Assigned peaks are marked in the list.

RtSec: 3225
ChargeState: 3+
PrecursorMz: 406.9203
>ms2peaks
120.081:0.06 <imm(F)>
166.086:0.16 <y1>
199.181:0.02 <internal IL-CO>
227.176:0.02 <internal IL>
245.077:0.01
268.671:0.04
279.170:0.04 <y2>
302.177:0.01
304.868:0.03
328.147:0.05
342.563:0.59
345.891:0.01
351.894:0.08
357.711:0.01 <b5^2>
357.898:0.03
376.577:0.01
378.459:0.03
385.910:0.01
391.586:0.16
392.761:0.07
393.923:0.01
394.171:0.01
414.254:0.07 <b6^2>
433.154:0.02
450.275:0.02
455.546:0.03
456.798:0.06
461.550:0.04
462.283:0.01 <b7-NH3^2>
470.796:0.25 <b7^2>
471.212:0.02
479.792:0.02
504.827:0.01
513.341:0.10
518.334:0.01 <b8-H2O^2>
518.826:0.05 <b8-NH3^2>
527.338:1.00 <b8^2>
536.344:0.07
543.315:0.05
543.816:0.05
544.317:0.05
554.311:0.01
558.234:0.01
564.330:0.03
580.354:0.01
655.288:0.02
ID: RRSWKILLF (confidence 0.99)
Modified residues: none
Elemental formula: C59H95N17O11
Monoisotopic mass: 1217.7397 Da
Intensity explained: 49%
Backbone bonds with an ion: 4 of 8
Observed mass: 1217.739 Da

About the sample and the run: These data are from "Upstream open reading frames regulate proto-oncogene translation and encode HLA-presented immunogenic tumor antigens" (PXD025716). The sample was prepared from Homo sapiens. The sample: material: CD34-enriched hematopoietic progenitor cells from mobilized blood; clinical group: benign (no hematological malignancy); extract: HLA class I peptides (W6/32 immunoaffinity); method: nano-LC-MS/MS, Orbitrap Fusion Lumos, CID, positive. A protease was not used on the sample before the peptides were measured. Fragmentation = CID.